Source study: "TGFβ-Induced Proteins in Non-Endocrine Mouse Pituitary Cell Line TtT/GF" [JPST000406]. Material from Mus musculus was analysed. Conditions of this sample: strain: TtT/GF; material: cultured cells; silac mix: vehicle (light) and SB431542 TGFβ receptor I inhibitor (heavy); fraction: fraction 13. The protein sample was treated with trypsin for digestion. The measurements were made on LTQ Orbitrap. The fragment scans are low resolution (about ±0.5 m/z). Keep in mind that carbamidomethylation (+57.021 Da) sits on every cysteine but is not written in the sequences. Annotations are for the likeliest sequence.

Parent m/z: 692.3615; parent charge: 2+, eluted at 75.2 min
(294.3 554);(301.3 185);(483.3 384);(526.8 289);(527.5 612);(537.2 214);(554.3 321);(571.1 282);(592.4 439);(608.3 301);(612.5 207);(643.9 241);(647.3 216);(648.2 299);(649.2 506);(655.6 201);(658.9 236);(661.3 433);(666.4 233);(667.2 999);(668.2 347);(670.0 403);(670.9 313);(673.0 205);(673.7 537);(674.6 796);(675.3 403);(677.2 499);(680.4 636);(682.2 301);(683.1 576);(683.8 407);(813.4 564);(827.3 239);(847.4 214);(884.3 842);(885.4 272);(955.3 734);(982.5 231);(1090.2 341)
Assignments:
y2 +IR[Label:13C(6)]	294.3
y4 +QD	537.2
y6 +IY	813.4
y7 +A	884.3
y8 +A	955.3
b6	571.1
b8 +IY	847.4
b10 +QD	1090.2
b7-H2O	666.4
p-H2O^2	683.1
y7 M+1	885.4
Peptide candidates:
  AGNWAAIYQDIR[Label:13C(6)] [0.80]
Precursor neutral mass: 1382.708 Da